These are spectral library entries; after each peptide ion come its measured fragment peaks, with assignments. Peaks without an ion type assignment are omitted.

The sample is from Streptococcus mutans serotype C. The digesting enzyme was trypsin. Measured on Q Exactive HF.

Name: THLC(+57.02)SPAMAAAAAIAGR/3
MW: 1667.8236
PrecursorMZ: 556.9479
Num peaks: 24
115.087 10 internal-AA-CO
143.081 24 internal-AA
169.097 9 internal-PA
175.119 36 y(1)
214.119 24 internal-AAA
232.142 7 y(2)
239.114 13 b(2)
286.151 10 y(3)-NH3
303.178 26 y(3)
352.198 8 b(3)
416.261 51 y(4)
449.700 8 b(8)(2+)
485.217 30 b(9)(2+)
487.297 71 y(5)
512.229 11 b(4)
520.735 8 b(10)(2+)
581.248 7 b(5)-H2O
629.372 75 y(7)
678.306 8 b(6)-H2O
700.406 36 y(8)
767.348 100 b(7)
771.441 41 y(9)
898.381 47 b(8)
969.420 22 b(9)
Posterior probability: 99%

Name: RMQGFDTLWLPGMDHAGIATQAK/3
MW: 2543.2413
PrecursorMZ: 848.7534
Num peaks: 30
200.139 5 y(2)-H2O
215.140 4 internal-TL
218.150 12 y(2)
300.170 3 internal-LW
329.182 5 y(3)-NH3
401.150 11 internal-PGMD
418.691 6 b(7)(2+)
447.260 4 y(4)
518.294 6 y(5)
538.212 4 internal-PGMDH
568.274 5 b(9)(2+)
639.815 4 y(13)-H2O(2+)
648.820 32 y(13)(2+)
688.399 22 y(7)
705.365 5 y(14)(2+)
735.326 30 b(6)
759.433 18 y(8)
818.367 5 b(7)-H2O
836.371 29 b(7)
896.489 18 y(9)
921.458 16 a(8)
949.457 100 b(8)
1011.525 6 y(10)
1135.534 63 b(9)
1142.559 4 y(11)
1199.564 5 y(12)
1220.620 29 a(10)
1248.619 49 b(10)
1278.605 11 y(13)-H2O
1296.635 78 y(13)
Posterior probability: 99%

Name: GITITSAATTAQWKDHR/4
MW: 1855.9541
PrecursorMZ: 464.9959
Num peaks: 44
143.082 3 internal-AA
143.118 81 a(2)
145.097 3 internal-AT-CO
159.076 4 internal-SA
159.092 3 immonium W
161.092 6 internal-TS-CO
171.077 8 internal-TS-H2O
171.113 16 b(2)
173.092 4 internal-AT
175.119 19 y(1)
187.144 84 internal-IT-CO
189.087 3 internal-TS
197.128 3 internal-IT-H2O
215.139 18 internal-IT
242.113 9 internal-TSA-H2O
254.149 7 b(3)-H2O
260.124 4 internal-TSA
272.160 7 b(3)
294.167 6 y(2)-H2O
312.178 100 y(2)
426.218 4 y(6)-H2O(2+)
426.710 5 y(6)-NH3(2+)
427.206 12 y(3)
470.739 9 y(7)(2+)
521.264 13 y(8)(2+)
555.301 16 y(4)
562.783 3 y(9)-H2O(2+)
571.788 11 y(9)(2+)
598.296 5 y(10)-H2O(2+)
598.798 5 y(10)-NH3(2+)
607.306 11 y(10)(2+)
633.819 4 y(11)-H2O(2+)
642.825 5 y(11)(2+)
677.334 3 y(12)-H2O(2+)
686.339 7 y(12)(2+)
727.860 6 y(13)-H2O(2+)
736.867 10 y(13)(2+)
741.379 24 y(5)
852.415 4 y(6)-NH3
869.435 14 y(6)
940.473 17 y(7)
1041.522 12 y(8)
1142.575 9 y(9)
1213.601 3 y(10)
Posterior probability: 99%

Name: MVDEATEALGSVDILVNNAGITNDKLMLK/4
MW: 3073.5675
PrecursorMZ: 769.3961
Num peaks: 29
227.175 15 internal-IL
229.094 15 internal-NN
229.118 57 internal-DI
231.117 12 b(2)
245.077 11 internal-DE
260.195 17 y(2)
342.202 43 internal-DIL
359.157 20 internal-GSVD
391.237 15 y(3)
546.219 17 b(5)
632.418 16 y(5)
647.268 14 b(6)
716.390 14 y(13)(2+)
757.391 11 y(14)-NH3(2+)
765.919 42 y(14)(2+)
776.308 31 b(7)
822.458 36 y(15)(2+)
847.342 71 b(8)
861.494 12 y(7)
936.511 34 y(17)(2+)
962.537 69 y(8)
1058.078 14 y(20)(2+)
1058.579 41 y(9)-NH3
1086.489 12 b(11)-H2O
1132.641 100 y(10)
1203.659 34 y(11)
1431.756 58 y(13)
1530.809 17 y(14)
1531.823 19 y(14) iso1
Posterior probability: 99%